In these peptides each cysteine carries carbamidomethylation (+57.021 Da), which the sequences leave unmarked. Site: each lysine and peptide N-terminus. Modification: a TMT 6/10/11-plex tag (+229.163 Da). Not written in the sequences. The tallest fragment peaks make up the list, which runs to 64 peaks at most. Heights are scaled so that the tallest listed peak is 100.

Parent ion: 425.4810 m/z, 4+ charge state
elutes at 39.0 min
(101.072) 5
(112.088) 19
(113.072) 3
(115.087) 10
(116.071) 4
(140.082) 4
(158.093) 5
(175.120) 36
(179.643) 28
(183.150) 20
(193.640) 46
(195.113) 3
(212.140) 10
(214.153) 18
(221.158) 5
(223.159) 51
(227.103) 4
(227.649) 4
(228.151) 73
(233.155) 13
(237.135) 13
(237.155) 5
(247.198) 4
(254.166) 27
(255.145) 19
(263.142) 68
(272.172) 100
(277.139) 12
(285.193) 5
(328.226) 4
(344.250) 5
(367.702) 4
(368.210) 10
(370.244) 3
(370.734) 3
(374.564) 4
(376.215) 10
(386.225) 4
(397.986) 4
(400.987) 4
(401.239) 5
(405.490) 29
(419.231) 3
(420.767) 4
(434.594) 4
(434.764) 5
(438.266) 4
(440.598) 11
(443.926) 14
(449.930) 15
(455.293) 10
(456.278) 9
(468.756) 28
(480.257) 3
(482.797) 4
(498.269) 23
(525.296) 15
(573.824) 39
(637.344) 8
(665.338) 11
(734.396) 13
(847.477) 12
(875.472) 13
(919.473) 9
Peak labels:
  175.120 y1
  272.172 y2
  498.269 y4
  376.215 y6^2
  468.756 y8^2
  525.296 y9^2
  573.824 y10^2
  193.640 b1^2
  277.139 b2^2
  158.093 y1-NH3
  255.145 y2-NH3
  480.257 y4-H2O
  637.344 y5-NH3
  734.396 y6-NH3
  367.702 y6-NH3^2
  919.473 y8-NH3
  455.293 b2-H3PO4
  228.151 b2-H3PO4^2
  400.987 precursor-H3PO4^4
  227.103 PE internal
  101.072 Imm-Q
  112.088 Imm-R-NH3
  401.239 precursor-H3PO4^4 iso1
Assignment: RS[Phospho]PLGQPRPEPR
ID confidence: 0.99
Also possible: none close
Formula: C67[13C]4H121N23[15N]O22P; Theoretical neutral mass: 1697.8929 Da; Precursor error: +1.1 ppm; Matched intensity: 51%; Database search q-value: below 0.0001; Protein's organism: Mus musculus

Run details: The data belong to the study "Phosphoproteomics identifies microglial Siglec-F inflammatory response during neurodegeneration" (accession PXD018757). Sample origin: Mus musculus. Sample conditions: method: TMT labelled, phosphopeptide enrichment, LC-MS/MS. Proteins were digested with trypsin. The spectra were recorded with HCD fragmentation.